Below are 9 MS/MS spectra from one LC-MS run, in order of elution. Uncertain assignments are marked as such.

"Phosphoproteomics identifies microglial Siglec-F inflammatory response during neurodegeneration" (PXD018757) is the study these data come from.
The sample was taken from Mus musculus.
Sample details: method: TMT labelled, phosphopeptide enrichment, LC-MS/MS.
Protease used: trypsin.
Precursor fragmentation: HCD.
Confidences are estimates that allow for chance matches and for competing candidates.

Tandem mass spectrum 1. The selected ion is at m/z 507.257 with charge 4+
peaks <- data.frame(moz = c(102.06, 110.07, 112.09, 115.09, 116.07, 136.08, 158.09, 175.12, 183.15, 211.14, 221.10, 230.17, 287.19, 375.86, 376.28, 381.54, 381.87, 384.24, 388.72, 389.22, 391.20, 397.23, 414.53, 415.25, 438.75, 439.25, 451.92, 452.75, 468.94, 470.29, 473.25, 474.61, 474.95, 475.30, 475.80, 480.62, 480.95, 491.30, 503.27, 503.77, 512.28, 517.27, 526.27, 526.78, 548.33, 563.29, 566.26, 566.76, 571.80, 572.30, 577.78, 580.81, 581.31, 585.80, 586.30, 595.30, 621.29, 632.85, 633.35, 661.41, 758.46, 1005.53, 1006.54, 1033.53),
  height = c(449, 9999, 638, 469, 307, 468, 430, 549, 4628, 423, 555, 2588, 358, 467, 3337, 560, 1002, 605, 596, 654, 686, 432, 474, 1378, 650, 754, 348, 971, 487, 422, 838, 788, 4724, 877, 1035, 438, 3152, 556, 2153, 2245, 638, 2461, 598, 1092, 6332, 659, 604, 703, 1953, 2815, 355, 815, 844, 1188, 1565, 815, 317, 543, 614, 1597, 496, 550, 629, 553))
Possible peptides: {"[TMT6plex]-TRYGS[Phospho]QEHPIGDK[TMT6plex]": "probable"}
Chemical formula: C79[13C]8H139N22[15N]2O29P
Theoretical neutral mass: 2025.0086 Da
Bond coverage: 6 of 12
From protein: Ras GTPase-activating protein 3 (Rasa3, Q60790)
Position in protein: 805-817
Fragment assignments:
  376.28 y1 +K[TMT6plex]
  491.30 y2 +D
  548.33 y3 +G
  661.41 y4 +I
  758.46 y5 +P
  566.26 b7++
  470.29 b2-NH3
  633.35 b3-NH3
  388.72 b5-H3PO4++
  452.75 b6-H3PO4++
  1033.53 b7-H3PO4
  517.27 b7-H3PO4++
  585.80 b8-H3PO4++
  183.15 PI-CO internal
  211.14 PI internal
  102.06 E immonium
  110.07 H immonium
  112.09 R-NH3 immonium
  136.08 Y immonium
  230.17 intact tag
  566.76 b7++ iso1
  586.30 b8-H3PO4++ iso1

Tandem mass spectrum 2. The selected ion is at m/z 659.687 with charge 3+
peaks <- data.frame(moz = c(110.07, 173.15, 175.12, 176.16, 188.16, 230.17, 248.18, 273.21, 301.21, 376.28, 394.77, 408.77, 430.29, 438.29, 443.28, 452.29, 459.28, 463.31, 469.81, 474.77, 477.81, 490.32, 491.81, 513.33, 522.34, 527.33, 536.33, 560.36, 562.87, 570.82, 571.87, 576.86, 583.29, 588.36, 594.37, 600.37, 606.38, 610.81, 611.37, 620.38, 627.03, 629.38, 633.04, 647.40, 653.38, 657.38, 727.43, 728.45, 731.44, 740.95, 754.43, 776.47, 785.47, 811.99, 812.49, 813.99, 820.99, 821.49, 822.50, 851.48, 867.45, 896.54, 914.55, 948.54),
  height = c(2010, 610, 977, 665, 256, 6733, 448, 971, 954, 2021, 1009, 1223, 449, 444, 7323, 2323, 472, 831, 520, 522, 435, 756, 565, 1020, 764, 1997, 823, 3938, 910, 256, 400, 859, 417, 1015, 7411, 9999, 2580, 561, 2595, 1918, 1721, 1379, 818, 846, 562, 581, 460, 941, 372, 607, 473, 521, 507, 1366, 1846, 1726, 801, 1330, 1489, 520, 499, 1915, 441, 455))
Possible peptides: {"[TMT6plex]-AGTK[TMT6plex]S[Phospho]PAVS[Phospho]PSK[TMT6plex]": "secure"}
Chemical formula: C72[13C]12H146N17[15N]3O29P2
Theoretical neutral mass: 1976.0353 Da
Bond coverage: 6 of 11
From protein: Beta-adducin (Add2, Q9QYB8)
Position in protein: 610-621
Fragment assignments:
  376.28 y1 +K[TMT6plex]
  463.31 y2 +S
  560.36 y3 +P
  301.21 b1 +[TMT6plex]-A
  459.28 b3 +GT
  408.77 b4++ +K[TMT6plex]
  629.38 y4-H3PO4
  728.45 y5-H3PO4
  896.54 y7-H3PO4
  443.28 b5-H3PO4++
  491.81 b6-H3PO4++
  527.33 b7-H3PO4++
  576.86 b8-H3PO4++
  273.21 a1
  627.03 p-H3PO4+++
  230.17 intact tag

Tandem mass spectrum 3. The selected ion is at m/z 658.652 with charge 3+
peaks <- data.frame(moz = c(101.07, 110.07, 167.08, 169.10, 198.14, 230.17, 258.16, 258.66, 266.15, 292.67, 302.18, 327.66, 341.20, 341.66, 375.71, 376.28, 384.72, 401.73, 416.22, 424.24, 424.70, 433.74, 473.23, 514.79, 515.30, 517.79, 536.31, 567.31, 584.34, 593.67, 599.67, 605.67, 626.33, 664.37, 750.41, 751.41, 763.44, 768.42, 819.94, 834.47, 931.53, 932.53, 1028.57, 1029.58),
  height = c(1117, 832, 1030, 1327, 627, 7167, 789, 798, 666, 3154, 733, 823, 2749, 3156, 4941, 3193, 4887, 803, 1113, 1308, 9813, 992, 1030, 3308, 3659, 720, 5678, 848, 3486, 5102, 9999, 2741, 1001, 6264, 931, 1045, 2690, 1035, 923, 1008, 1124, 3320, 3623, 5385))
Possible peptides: {"[TMT6plex]-ERS[Phospho]PS[Phospho]PPAVQC[Carbamidomethyl]K[TMT6plex]": "secure"}
Chemical formula: C72[13C]8H136N20[15N]2O29P2S
Theoretical neutral mass: 1972.9249 Da
Bond coverage: 9 of 11
From protein: Genetic suppressor element 1 (Gse1, Q3U3C9)
Position in protein: 824-835
Fragment assignments:
  376.28 y1 +K[TMT6plex]
  536.31 y2 +C[Carbamidomethyl]
  664.37 y3 +Q
  763.44 y4 +V
  834.47 y5 +A
  931.53 y6 +P
  1028.57 y7 +P
  514.79 y7++
  258.16 b2++ +[TMT6plex]-ER
  341.66 b3++ +S[Phospho]
  584.34 b3-H3PO4
  292.67 b3-H3PO4++
  341.20 b4-H3PO4++
  424.70 b5-H3PO4++
  473.23 b6-H3PO4++
  169.10 PA internal
  266.15 PPA internal
  101.07 Q immonium
  230.17 intact tag
  515.30 y7++ iso1

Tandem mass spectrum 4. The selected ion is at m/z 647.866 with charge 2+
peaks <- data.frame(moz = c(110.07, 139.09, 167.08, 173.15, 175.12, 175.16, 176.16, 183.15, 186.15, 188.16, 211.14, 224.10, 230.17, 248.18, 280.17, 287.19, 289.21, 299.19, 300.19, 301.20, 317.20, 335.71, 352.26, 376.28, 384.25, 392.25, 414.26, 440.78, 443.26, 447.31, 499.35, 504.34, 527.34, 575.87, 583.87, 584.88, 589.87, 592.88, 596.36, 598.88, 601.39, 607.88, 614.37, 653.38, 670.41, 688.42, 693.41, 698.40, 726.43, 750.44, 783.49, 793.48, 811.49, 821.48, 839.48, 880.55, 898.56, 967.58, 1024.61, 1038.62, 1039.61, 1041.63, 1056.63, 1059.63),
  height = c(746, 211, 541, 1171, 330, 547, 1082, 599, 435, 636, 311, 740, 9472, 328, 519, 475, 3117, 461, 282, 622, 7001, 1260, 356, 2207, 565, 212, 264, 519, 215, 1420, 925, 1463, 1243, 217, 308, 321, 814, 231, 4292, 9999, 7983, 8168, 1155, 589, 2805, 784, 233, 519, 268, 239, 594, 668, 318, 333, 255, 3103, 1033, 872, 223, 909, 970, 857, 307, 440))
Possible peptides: {"[TMT6plex]-SPLS[Phospho]PGAK[TMT6plex]": "secure"}
Chemical formula: C49[13C]8H98N11[15N]2O18P
Theoretical neutral mass: 1293.7099 Da
Bond coverage: 7 of 7
From protein: Erythrocyte membrane protein band 4.1 like 4b (Epb41l4b, A2ALK6)
Position in protein: 732-739
Fragment assignments:
  376.28 y1 +K[TMT6plex]
  447.31 y2 +A
  504.34 y3 +G
  601.39 y4 +P
  301.20 y4++
  317.20 b1 +[TMT6plex]-S
  414.26 b2 +P
  527.34 b3 +L
  670.41 y5-H3PO4
  335.71 y5-H3PO4++
  783.49 y6-H3PO4
  392.25 y6-H3PO4++
  880.55 y7-H3PO4
  440.78 y7-H3PO4++
  596.36 b4-H3PO4
  693.41 b5-H3PO4
  750.44 b6-H3PO4
  821.48 b7-H3PO4
  289.21 a1
  499.35 a3
  598.88 p-H3PO4++
  183.15 PL-CO internal
  211.14 PL internal
  230.17 intact tag

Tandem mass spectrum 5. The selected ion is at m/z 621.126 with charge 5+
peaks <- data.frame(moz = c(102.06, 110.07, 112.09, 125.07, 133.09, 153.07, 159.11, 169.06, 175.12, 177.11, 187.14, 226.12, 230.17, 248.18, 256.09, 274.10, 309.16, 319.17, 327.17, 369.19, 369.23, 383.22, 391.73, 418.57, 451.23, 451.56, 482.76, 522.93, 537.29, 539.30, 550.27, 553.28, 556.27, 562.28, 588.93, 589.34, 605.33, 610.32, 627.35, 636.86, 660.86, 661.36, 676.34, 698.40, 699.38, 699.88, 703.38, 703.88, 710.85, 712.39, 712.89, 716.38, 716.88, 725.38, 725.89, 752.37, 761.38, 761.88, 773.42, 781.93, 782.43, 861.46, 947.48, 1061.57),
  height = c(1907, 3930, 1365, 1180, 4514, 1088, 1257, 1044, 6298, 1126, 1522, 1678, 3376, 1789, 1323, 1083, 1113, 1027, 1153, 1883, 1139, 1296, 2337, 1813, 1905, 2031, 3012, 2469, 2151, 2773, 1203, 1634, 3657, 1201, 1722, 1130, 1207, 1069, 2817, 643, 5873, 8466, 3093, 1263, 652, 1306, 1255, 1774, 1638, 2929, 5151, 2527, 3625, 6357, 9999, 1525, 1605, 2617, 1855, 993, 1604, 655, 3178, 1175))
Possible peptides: {"[TMT6plex]-GRRNS[Phospho]VGSLDSTIEGSVISSPRPHQR": "favoured", "[TMT6plex]-GRRNSVGS[Phospho]LDSTIEGSVISSPRPHQR": "outside chance"}
The peaks do not settle the modification site.
From protein: IQ motif and SEC7 domain-containing protein 2 (Iqsec2, Q5DU25)
Position in protein: 1144-1169
Fragment assignments (top candidate):
  175.12 y1 +R
  537.29 y4 +PHQ
  482.76 y8++
  539.30 y9++ +I
  660.86 y12++ +GSV
  725.38 y13++ +E
  781.93 y14++ +I
  562.28 b8++
  676.34 b10++ +LD
  451.23 b10+++
  773.42 y6-NH3
  947.48 y8-NH3
  716.38 y13-H2O++
  391.73 b5-H3PO4++
  553.28 b8-H2O++
  627.35 b10-H3PO4++
  710.85 b11-H2O++
  761.38 b12-H2O++
  256.09 EGS-H2O internal
  274.10 EGS internal
  102.06 E immonium
  110.07 H immonium
  112.09 R-NH3 immonium
  230.17 intact tag
  451.56 b10+++ iso1
  661.36 y12++ iso1
  716.88 y13-H2O++ iso1
  725.89 y13++ iso1
  761.88 b12-H2O++ iso1
  782.43 y14++ iso1

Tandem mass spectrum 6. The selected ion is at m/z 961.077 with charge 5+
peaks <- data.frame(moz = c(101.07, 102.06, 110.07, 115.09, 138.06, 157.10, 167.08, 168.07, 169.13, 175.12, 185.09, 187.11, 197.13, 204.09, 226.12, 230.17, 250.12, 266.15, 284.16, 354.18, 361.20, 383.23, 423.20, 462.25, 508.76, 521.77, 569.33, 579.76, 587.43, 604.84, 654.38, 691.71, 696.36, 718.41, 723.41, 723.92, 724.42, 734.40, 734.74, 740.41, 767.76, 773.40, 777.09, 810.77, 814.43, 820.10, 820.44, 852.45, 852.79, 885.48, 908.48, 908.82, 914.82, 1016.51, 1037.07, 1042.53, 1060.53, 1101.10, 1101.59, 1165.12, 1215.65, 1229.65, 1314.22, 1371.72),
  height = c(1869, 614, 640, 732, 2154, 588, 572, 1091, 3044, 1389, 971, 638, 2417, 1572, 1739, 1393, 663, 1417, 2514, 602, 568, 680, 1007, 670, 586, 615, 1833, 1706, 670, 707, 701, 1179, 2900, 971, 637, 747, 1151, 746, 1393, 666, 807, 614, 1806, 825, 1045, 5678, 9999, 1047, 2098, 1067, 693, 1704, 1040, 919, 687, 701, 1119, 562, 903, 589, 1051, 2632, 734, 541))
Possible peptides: {"[TMT6plex]-K[TMT6plex]GPGSHDAVQPRPSAEQQEPVSPVVSPQQS[Phospho]PPTS[Phospho]PHTWR": "uncertain", "[TMT6plex]-K[TMT6plex]GPGSHDAVQPRPSAEQQEPVS[Phospho]PVVSPQQSPPTS[Phospho]PHTWR": "outside chance", "[TMT6plex]-K[TMT6plex]GPGSHDAVQPRPSAEQQEPVSPVVS[Phospho]PQQSPPTS[Phospho]PHTWR": "outside chance"}
The peaks do not settle the modification site.
Fragment assignments (top candidate):
  175.12 y1 +R
  361.20 y2 +W
  462.25 y3 +T
  696.36 y5 +PH
  579.76 y9++
  587.43 b1 +[TMT6plex]-K[TMT6plex]
  569.33 b7++
  604.84 b8++ +A
  654.38 b9++ +V
  718.41 b10++ +Q
  1037.07 b16++
  691.71 b16+++
  1101.10 b17++ +Q
  734.40 b17+++
  1165.12 b18++ +Q
  777.09 b18+++
  1229.65 b19++ +E
  820.10 b19+++
  852.45 b20+++ +P
  885.48 b21+++ +V
  1060.53 y9-H3PO4
  266.15 PVS-H2O internal
  284.16 PVS internal
  354.18 PQQ internal
  383.23 VSPV internal
  423.20 HDAV internal
  101.07 Q immonium
  102.06 E immonium
  110.07 H immonium
  230.17 intact tag
  734.74 b17+++ iso1
  820.44 b19+++ iso1
  852.79 b20+++ iso1
  1101.59 b17++ iso1

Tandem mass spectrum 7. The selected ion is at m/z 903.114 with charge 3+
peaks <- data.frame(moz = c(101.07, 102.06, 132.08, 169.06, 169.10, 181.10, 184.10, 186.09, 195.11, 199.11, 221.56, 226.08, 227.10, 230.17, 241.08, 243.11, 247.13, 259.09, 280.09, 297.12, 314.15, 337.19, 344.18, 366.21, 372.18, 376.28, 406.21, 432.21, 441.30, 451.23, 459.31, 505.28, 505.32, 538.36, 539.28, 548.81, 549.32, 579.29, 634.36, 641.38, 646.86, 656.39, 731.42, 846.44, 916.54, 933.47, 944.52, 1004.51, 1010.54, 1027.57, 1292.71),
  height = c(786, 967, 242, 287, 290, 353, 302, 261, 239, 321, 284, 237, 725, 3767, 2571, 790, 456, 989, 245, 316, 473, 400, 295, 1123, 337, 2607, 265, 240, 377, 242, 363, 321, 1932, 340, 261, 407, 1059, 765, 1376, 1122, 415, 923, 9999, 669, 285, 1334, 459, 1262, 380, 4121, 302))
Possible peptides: {"[Acetyl]-SELNTK[TMT6plex]T[Phospho]PPAANQASDPEEK[TMT6plex]": "secure"}
Chemical formula: C106[13C]8H186N27[15N]2O44P
Theoretical neutral mass: 2706.3155 Da
Bond coverage: 10 of 19
From protein: Purkinje cell protein 4-like protein 1 (Pcp4l1, Q6W8Q3)
Position in protein: 2-21
Fragment assignments:
  376.28 y1 +K[TMT6plex]
  505.32 y2 +E
  634.36 y3 +E
  731.42 y4 +P
  366.21 y4++
  846.44 y5 +D
  933.47 y6 +S
  1004.51 y7 +A
  259.09 b2 +[Acetyl]-SE
  372.18 b3 +L
  944.52 b6 +NTK[TMT6plex]
  241.08 b2-H2O
  1027.57 b7-H3PO4
  1292.71 b10-H3PO4
  646.86 b10-H3PO4++
  102.06 a1
  344.18 a3
  169.10 PA internal
  186.09 AN internal
  195.11 PP internal
  199.11 PE-CO internal
  227.10 PE internal
  243.11 NQ internal
  314.15 ANQ internal
  337.19 PPAA internal
  441.30 TK[TMT6plex]-H2O internal
  451.23 PPAAN internal
  459.31 TK[TMT6plex] internal
  539.28 K[TMT6plex]T[Phospho] internal
  579.29 PPAANQ internal
  101.07 Q immonium
  230.17 intact tag

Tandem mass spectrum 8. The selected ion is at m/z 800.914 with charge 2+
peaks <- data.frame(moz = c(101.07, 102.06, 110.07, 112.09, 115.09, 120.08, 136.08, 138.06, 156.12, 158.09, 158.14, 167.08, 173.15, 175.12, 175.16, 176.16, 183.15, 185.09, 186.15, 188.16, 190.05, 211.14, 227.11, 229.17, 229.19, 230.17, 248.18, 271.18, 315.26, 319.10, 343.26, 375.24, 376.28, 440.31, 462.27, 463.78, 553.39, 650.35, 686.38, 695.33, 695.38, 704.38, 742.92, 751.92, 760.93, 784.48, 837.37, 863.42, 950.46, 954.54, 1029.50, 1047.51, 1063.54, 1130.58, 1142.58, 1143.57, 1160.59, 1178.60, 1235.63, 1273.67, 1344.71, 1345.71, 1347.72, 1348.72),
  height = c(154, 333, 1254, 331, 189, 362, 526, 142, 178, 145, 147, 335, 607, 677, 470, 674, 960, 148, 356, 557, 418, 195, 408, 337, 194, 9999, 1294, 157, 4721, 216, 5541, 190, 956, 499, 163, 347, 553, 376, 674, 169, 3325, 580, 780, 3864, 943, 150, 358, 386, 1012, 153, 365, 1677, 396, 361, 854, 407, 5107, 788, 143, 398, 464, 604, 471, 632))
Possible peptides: {"[TMT6plex]-LPISSGS[Phospho]TSSSRI": "favoured", "[TMT6plex]-LPISS[Phospho]GSTSSSRI": "outside chance"}
The peaks do not settle the modification site.
From protein: Adhesion G-protein coupled receptor G1 (Adgrg1, Q8K209)
Position in protein: 675-687
Fragment assignments (top candidate):
  375.24 y3 +SRI
  462.27 y4 +S
  650.35 y6 +TS
  343.26 b1 +[TMT6plex]-L
  440.31 b2 +P
  553.39 b3 +I
  784.48 b6 +SSG
  271.18 y2-NH3
  863.42 y9-H3PO4
  950.46 y10-H3PO4
  1063.54 y11-H3PO4
  1160.59 y12-H3PO4
  954.54 b8-H3PO4
  686.38 b12-H3PO4++
  315.26 a1
  751.92 p-H3PO4++
  112.09 R-NH3 immonium
  230.17 intact tag

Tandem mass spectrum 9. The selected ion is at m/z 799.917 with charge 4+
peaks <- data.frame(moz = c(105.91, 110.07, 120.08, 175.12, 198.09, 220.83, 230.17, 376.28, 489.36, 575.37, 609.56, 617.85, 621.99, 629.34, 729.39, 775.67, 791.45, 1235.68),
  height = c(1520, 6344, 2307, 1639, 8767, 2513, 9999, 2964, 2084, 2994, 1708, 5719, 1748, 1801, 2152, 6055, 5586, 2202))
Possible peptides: {"[TMT6plex]-K[TMT6plex]QAFDADPC[Carbamidomethyl]RFS[Phospho]PPHLTDAQK[TMT6plex]": "probable"}
Chemical formula: C130[13C]12H222N34[15N]3O42PS
Theoretical neutral mass: 3195.6145 Da
Bond coverage: 4 of 20
From protein: Rho GTPase-activating protein 20 (Arhgap20, Q6IFT4)
Position in protein: 817-837
Fragment assignments:
  376.28 y1 +K[TMT6plex]
  575.37 y3 +AQ
  791.45 y5 +TD
  617.85 b7++
  110.07 H immonium
  120.08 F immonium
  230.17 intact tag